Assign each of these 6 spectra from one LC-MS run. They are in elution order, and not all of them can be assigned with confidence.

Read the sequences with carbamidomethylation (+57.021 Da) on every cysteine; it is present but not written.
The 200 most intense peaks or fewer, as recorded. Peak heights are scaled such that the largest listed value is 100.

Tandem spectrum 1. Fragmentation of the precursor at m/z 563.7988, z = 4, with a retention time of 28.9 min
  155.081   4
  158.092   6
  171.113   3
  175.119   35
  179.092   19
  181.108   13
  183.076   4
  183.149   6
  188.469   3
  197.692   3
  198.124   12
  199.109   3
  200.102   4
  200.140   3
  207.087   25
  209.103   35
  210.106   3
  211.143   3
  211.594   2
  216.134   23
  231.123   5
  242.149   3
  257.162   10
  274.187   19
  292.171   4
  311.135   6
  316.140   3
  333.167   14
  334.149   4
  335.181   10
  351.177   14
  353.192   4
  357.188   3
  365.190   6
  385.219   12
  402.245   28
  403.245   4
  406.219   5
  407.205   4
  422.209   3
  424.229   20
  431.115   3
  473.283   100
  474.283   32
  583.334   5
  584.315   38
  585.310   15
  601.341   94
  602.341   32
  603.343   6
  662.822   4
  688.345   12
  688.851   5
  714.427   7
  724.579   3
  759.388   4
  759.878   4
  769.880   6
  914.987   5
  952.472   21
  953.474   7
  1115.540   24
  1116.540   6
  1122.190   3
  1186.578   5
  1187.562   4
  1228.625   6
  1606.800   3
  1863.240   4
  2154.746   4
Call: SKHAPLTPK[Formyl]EEEYLQAQVR (0.55) or SKHAPLT[Formyl]PKEEEYLQAQVR (0.20)
Same sequence; the site is what is uncertain.
Matched peaks, assuming the first: 473.28 y4, 601.34 y5, 584.32 y5-17, 175.12 y1, 209.10 HA internal, 602.34 y5 isotope, 474.28 y4 isotope, 402.25 y3, 216.13 b2, 424.23 b4, 274.19 y2, 181.11 HA-28 internal, 198.12 b2-18, 688.35 b12^2, 385.22 y3-17, 335.18 b3-18, 257.16 y2-17, 714.43 y6, 769.88 b13^2, 183.15 PL-28 internal, 1228.63 b11-18, 603.34 y5 2nd isotope, 158.09 y1-17, 688.85 b12^2 isotope, 406.22 b4-18, 403.25 y3 isotope, 759.39 y12^2, 200.10 QA internal, 353.19 b3, 407.21 b4-17, 199.11 b2-17, 210.11 HA internal isotope, 242.15 LQ internal, 211.14 PL internal

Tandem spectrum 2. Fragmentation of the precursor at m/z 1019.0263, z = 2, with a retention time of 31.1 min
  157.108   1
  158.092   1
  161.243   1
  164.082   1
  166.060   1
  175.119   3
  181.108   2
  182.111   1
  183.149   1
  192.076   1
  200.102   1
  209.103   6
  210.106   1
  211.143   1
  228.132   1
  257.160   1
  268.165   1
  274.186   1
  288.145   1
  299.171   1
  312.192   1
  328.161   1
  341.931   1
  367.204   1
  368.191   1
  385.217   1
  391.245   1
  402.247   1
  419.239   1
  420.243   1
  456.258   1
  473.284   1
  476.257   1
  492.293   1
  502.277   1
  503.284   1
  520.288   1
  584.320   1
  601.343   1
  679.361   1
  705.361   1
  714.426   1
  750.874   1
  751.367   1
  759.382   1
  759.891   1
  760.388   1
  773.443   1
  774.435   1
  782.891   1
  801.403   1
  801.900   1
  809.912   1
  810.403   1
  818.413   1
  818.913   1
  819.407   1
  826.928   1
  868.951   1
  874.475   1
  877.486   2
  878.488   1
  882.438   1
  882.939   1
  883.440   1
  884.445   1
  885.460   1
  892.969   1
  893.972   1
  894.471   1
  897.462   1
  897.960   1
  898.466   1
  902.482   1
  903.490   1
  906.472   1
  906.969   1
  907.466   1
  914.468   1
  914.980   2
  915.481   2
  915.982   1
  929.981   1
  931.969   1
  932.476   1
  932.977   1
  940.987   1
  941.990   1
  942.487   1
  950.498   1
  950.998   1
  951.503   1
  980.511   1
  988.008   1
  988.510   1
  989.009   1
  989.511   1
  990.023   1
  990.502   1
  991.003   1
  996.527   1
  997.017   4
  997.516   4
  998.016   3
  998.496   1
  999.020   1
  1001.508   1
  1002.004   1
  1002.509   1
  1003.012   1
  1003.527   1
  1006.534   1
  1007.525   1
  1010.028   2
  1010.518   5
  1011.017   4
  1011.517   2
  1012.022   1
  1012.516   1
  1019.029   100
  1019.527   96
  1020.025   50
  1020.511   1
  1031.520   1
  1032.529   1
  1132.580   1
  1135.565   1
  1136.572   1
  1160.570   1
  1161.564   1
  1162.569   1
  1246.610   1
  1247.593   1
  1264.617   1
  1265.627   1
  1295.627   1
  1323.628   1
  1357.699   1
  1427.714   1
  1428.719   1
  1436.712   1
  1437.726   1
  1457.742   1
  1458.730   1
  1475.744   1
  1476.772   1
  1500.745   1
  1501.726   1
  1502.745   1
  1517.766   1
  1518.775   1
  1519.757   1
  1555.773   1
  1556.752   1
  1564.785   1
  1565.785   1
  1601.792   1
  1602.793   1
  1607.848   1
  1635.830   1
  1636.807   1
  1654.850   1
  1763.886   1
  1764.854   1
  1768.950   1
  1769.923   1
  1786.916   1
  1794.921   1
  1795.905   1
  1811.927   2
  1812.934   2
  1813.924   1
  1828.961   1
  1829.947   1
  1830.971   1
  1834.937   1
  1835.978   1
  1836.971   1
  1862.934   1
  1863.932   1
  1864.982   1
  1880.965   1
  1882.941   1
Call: HAPLTPK[Formyl]EEEYLQAQVR (0.25)
Matched peaks: 1019.03 precursor^2, 1019.53 precursor^2 isotope, 1020.03 precursor^2 2nd isotope, 209.10 b2, 1010.52 precursor-17^2, 1011.02 precursor-17^2 isotope, 175.12 y1, 914.98 y15^2, 915.48 y15^2 isotope, 1011.52 precursor-17^2 2nd isotope, 1811.93 y15-17, 181.11 a2, 1010.03 precursor-18^2, 1812.93 y15-17 isotope, 877.49 y7, 1160.57 b10, 1500.75 y12-17, 1006.53 y8, 1862.93 b16, 915.98 y15^2 2nd isotope, 1863.93 b16 isotope, 906.47 y15-17^2, 1813.92 y15-17 2nd isotope, 906.97 y15-17^2 isotope, 1031.52 b9, 950.50 y16^2, 1135.57 y9, 1264.62 y10, 1834.94 a16, 882.44 b15^2, 759.38 y12^2, 878.49 y7 isotope, 931.97 b16^2, 312.19 PLT internal, 473.28 y4, 1601.79 y13-17, 951.00 y16^2 isotope, 210.11 b2 isotope, 520.29 b5, 941.99 y16-17^2, 882.94 b15^2 isotope, 1564.79 b13, 419.24 b4, 274.19 y2, 1032.53 b9 isotope, 257.16 y2-17, 1161.56 b10 isotope, 502.28 b5-18, 1517.77 y12, 809.91 y13^2, 988.51 y8-18, 1012.02 precursor-17^2 3rd isotope, 211.14 PL internal, 601.34 y5, 932.48 b16^2 isotope, 782.89 b13^2, 951.50 y16^2 2nd isotope, 1265.63 y10 isotope, 158.09 y1-17, 750.87 y12-17^2, 1136.57 y9 isotope, 942.49 y16-17^2 isotope, 773.44 b7, 907.47 y15-17^2 2nd isotope, 932.98 b16^2 2nd isotope, 385.22 y3-17, 1436.71 b12, 902.48 b8, 1246.61 y10-18, 1437.73 b12 isotope, 1602.79 y13-17 isotope, 714.43 y6, 456.26 y4-17, 1882.94 y16-17, 1518.78 y12 isotope, 1565.79 b13 isotope, 402.25 y3, 801.90 y13-17^2 isotope, 818.41 b14^2, 1247.59 y10-17, 883.44 b15^2 2nd isotope, 1003.53 a9, 183.15 PL-28 internal, 1763.89 b15, 1635.83 b14, 885.46 b8-17, 801.40 y13-17^2, 1828.96 y15, 157.11 y1-18, 1323.63 b11, 903.49 b8 isotope, 874.48 a8, 1162.57 b10 2nd isotope, 200.10 QA internal, 391.25 a4, 492.29 a5, 818.91 b14^2 isotope, 1295.63 a11, 584.32 y5-17, 182.11 a2 isotope, 503.28 b5-18 isotope, 288.15 b3-18, 299.17 AQV internal, 420.24 b4 isotope, 328.16 QAQ internal

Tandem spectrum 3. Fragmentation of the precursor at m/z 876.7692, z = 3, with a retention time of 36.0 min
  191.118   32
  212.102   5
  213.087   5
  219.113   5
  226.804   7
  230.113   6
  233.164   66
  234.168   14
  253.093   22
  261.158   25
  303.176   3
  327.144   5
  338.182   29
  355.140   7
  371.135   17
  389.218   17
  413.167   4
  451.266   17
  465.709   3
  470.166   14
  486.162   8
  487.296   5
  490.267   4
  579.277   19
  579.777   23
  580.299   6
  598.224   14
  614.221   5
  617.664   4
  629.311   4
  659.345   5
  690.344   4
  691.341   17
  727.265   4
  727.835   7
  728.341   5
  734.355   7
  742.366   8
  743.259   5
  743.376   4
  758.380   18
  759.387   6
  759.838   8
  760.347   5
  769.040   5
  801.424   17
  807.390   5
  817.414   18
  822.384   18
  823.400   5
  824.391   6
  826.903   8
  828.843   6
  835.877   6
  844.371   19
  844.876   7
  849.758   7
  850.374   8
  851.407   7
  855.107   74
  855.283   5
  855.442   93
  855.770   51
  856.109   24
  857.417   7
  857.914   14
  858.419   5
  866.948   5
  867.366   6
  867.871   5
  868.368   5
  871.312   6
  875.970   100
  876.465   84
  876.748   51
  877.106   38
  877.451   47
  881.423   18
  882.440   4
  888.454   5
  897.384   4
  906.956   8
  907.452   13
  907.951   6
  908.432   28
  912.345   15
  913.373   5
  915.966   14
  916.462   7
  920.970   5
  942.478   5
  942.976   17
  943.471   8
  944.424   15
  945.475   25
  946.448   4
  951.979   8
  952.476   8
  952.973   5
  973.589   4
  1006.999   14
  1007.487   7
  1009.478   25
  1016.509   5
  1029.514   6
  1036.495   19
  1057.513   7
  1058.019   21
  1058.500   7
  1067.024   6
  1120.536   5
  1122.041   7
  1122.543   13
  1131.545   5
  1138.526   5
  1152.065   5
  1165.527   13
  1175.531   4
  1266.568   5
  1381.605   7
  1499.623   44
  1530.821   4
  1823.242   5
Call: FLQTEAVTLQ[Deamidated]DVRGRDYQNAM[Oxidation]R (0.60)
Matched peaks: 233.16 a2, 261.16 b2, 389.22 b3, 691.34 y11^2, 234.17 a2 isotope, 915.97 b16^2, 907.45 b16-17^2, 906.96 b16-18^2, 916.46 b16^2 isotope, 734.36 y6-64, 907.95 b16-17^2 isotope, 659.35 y11-64^2, 913.37 y7, 1120.54 y19^2, 690.34 b6, 490.27 b4

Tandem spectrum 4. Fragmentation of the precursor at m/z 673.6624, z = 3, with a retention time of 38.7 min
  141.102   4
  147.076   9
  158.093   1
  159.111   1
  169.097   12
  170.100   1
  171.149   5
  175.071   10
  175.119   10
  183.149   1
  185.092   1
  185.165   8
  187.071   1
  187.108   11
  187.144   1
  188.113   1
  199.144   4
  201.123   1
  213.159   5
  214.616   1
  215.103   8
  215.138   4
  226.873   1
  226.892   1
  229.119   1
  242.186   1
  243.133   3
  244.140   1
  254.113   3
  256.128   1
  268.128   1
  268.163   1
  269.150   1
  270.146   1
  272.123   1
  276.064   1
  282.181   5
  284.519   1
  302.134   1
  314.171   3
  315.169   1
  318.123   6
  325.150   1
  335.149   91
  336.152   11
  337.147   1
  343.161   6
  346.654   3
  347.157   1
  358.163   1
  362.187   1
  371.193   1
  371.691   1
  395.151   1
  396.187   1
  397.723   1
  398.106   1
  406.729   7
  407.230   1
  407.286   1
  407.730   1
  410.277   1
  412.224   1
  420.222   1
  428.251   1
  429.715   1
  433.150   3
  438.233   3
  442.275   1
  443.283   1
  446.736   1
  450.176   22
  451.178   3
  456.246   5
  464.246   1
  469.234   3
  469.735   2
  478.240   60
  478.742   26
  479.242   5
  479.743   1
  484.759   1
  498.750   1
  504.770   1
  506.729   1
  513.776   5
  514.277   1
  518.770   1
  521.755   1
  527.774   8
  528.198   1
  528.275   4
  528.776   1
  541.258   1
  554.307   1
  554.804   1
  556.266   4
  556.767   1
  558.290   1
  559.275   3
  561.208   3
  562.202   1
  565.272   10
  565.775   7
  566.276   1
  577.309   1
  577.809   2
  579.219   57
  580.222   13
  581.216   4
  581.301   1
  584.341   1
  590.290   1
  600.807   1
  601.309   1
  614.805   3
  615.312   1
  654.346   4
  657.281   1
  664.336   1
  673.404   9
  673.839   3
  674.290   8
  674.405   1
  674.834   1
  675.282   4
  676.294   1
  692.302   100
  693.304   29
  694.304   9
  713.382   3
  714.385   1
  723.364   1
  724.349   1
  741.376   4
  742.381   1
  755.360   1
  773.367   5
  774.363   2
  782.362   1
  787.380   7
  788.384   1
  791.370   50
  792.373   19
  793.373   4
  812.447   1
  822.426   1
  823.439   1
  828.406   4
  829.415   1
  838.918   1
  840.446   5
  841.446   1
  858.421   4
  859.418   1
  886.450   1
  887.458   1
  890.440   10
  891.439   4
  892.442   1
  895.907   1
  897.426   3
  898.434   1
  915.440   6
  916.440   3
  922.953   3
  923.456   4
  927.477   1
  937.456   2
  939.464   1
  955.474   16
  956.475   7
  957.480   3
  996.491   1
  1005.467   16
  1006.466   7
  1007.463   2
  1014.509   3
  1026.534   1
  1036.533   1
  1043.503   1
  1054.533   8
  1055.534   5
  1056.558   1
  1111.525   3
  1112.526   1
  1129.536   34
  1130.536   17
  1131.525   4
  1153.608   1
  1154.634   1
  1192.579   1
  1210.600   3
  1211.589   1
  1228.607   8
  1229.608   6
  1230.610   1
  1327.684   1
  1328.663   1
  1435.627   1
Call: unknown

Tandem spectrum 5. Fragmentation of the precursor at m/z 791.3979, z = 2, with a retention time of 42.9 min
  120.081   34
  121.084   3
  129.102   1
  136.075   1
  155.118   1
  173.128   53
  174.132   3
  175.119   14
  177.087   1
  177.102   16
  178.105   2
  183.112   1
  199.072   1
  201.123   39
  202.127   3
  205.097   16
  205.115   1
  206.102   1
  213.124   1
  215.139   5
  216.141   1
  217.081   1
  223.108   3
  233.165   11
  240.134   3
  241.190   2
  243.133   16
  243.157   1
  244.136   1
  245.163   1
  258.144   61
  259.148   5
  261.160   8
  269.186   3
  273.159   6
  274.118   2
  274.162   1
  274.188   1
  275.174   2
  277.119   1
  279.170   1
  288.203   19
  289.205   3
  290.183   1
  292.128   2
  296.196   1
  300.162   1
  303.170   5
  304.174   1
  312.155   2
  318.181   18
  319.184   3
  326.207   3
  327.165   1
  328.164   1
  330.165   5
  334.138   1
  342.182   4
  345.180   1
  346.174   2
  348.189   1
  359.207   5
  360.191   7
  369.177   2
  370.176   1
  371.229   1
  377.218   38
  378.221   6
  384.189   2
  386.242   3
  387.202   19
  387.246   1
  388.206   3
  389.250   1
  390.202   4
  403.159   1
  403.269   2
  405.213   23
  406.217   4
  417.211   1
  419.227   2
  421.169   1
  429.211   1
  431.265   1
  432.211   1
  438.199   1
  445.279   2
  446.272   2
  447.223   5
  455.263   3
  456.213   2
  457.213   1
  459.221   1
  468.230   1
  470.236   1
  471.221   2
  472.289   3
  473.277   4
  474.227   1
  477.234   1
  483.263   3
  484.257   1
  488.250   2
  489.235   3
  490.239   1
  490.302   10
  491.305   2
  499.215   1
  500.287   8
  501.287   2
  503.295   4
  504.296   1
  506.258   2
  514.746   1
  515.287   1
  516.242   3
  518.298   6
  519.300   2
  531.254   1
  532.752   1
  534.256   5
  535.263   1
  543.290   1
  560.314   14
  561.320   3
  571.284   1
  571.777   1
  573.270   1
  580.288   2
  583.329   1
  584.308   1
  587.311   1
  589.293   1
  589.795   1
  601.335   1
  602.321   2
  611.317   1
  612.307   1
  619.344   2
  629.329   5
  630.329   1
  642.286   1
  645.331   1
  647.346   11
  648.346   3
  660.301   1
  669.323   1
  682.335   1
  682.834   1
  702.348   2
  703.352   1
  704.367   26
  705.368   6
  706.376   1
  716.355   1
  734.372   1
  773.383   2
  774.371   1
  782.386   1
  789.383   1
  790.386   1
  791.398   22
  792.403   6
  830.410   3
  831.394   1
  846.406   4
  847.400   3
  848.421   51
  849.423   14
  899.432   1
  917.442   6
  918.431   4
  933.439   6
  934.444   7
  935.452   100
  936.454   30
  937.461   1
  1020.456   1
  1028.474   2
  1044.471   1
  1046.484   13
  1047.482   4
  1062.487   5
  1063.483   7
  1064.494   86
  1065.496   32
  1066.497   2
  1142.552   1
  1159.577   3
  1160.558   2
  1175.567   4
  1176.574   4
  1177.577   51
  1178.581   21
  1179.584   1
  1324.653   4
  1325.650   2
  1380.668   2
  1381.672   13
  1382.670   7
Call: SLGFLESGSGSGGGT[Formyl]LK (0.85)
Formula: C67H108N18O26
Residues the ladder does not order: S1-L2, G8-S9, T15-K17
Matched peaks: 935.45 b10, 1064.49 y12, 258.14 b3, 173.13 a2, 848.42 y10, 1177.58 y13, 201.12 b2, 120.08 imm F, 1065.50 y12 isotope, 936.45 b10 isotope, 704.37 y8, 405.21 b4, 791.40 precursor^2, 1178.58 y13 isotope, 387.20 b4-18, 318.18 LGF internal, 205.10 GF internal, 243.13 LE internal, 177.10 GF-28 internal, 560.31 y6, 849.42 y10 isotope, 1381.67 y15, 1046.48 y12-18, 647.35 b6, 233.17 FL-28 internal, 490.30 a5, 500.29 b5-18, 261.16 FL internal, 1382.67 y15 isotope, 917.44 b10-18, 705.37 y8 isotope, 518.30 b5, 259.15 b3 isotope, 215.14 LE-28 internal, 629.33 b6-18, 406.22 b4 isotope, 1324.65 y14, 503.30 y5, 1047.48 y12-18 isotope, 918.43 y11-17, 390.20 FLE internal, 240.13 b3-18, 388.21 b4-18 isotope, 1159.58 y13-18, 121.08 imm F isotope, 174.13 a2 isotope, 202.13 b2 isotope, 561.32 y6 isotope, 648.35 b6 isotope, 830.41 y10-18, 319.18 LGF internal isotope, 491.31 a5 isotope, 1325.65 y14 isotope, 773.38 b8-18, 519.30 b5 isotope, 446.27 y4, 501.29 b5-18 isotope, 1066.50 y12 2nd isotope, 1160.56 y13-17, 580.29 y13-18^2, 178.11 GF-28 internal isotope, 459.22 y11-18^2, 206.10 GF internal isotope, 1179.58 y13 2nd isotope, 682.83 y15-17^2, 734.37 b7, 217.08 ES internal, 244.14 LE internal isotope, 589.80 y13^2 isotope, 199.07 ES-18 internal, 782.39 precursor-18^2, 543.29 y6-17, 716.36 b7-18, 630.33 b6-18 isotope, 937.46 b10 2nd isotope, 468.23 y11^2, 371.23 y3-18, 589.29 y13^2, 774.37 y9-17, 504.30 y5 isotope, 831.39 y10-17, 183.11 b2-18, 431.27 LGFL internal, 682.34 y15-18^2, 532.75 y12^2, 389.25 y3, 706.38 y8 2nd isotope, 129.10 y1-18, 216.14 LE-28 internal isotope

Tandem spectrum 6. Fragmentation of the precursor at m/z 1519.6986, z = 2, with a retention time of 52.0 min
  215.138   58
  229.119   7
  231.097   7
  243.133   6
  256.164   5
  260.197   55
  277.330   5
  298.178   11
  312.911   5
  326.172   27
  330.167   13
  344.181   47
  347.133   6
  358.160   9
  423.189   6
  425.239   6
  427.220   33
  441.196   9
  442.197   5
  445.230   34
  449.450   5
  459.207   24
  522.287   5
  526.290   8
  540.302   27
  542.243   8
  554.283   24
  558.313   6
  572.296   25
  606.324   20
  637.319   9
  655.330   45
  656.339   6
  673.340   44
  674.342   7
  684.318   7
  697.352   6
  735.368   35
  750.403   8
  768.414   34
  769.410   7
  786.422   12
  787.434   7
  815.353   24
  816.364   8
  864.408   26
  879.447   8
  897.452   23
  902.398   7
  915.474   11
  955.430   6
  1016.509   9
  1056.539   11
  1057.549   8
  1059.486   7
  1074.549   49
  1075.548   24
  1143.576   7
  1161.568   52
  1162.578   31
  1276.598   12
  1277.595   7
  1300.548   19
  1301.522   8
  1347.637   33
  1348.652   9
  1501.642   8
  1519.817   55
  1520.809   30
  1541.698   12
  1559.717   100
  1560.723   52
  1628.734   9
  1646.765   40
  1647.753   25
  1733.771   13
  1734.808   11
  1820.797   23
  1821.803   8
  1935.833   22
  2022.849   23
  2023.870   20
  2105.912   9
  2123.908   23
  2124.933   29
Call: TLETLDLETSDSSSPDADSPLEEQW[Dioxidation]LK (0.85)
Formula: C128H200N30O55
Residues the ladder does not order: T1-L2, P15-D16, P20-L21, Q24-W25, L26-K27
Matched peaks: 1559.72 y13, 215.14 b2, 260.20 y2, 1161.57 y9, 1560.72 y13 isotope, 1074.55 y8, 344.18 b3, 655.33 b6-18, 673.34 b6, 1646.77 y14, 735.37 y5, 768.41 b7-18, 445.23 b4, 427.22 b4-18, 1347.64 y11, 1162.58 y9 isotope, 540.30 b5-18, 326.17 b3-18, 864.41 y6, 815.35 y14-17^2, 459.21 ETLD internal, 1075.55 y8 isotope, 897.45 b8-18, 2123.91 y19, 2022.85 y18, 1820.80 y16, 1935.83 y17, 606.32 y4, 330.17 TLD internal, 1733.77 y15, 1276.60 y10, 786.42 b7, 1541.70 y13-18, 915.47 b8, 1056.54 y8-18, 298.18 SPL internal, 1016.51 b9, 358.16 DLE internal, 1348.65 y11 isotope, 2105.91 y19-18, 1628.73 y14-18, 1057.55 y8-18 isotope, 1821.80 y16 isotope, 902.40 y16-17^2, 1143.58 y9-18, 231.10 ET internal, 1277.60 y10 isotope, 229.12 LD internal, 674.34 b6 isotope, 558.31 b5, 656.34 b6-18 isotope, 243.13 LE internal, 347.13 QW[Dioxidation] internal

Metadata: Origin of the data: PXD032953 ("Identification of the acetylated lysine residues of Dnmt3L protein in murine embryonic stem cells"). The sample analysed here came from Mus musculus. The proteins were cleaved with trypsin. The data come from Q Exactive.